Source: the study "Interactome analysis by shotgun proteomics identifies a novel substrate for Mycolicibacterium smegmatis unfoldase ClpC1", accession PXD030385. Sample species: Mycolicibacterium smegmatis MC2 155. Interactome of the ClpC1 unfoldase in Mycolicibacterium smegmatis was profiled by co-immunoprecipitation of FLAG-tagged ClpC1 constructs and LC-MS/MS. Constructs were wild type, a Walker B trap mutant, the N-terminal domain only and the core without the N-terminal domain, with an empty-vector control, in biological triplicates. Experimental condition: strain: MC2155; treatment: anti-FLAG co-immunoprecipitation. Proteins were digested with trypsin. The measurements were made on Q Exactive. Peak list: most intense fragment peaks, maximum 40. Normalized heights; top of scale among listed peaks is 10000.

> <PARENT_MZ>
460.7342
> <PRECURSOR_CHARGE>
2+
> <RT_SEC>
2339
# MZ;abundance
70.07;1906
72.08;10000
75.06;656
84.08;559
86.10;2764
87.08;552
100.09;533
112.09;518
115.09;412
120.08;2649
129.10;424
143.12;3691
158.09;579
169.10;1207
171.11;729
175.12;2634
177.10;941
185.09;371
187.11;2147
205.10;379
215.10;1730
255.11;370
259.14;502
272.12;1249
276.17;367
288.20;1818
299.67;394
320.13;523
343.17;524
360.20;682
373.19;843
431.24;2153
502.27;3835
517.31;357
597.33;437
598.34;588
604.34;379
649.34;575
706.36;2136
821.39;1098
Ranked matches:
  VDGFAAANR | 0.99
Modifications: none | Formula: C39H61N13O13 | Theoretical neutral mass: 919.4512 Da | Explained intensity: 63% | Source protein: Enhanced intracellular survival protein (MSMEG_3513, A0QY29) | Species: Mycolicibacterium smegmatis | Precursor neutral mass: 919.454 Da
Marked peaks: imm V = 72.08; y(5) = 502.27; imm F = 120.08; y(1) = 175.12; y(4) = 431.24; a(2) = 187.11; y(7) = 706.36; b(2) = 215.10; b(3) = 272.12; y(8) = 821.39; int(GF-CO) = 177.10; y(3) = 360.20; y(1)-NH3 = 158.09; y(6) = 649.34; y(3)-NH3 = 343.17; int(DGF) = 320.13; imm R-NH3 = 112.09; int(GF) = 205.10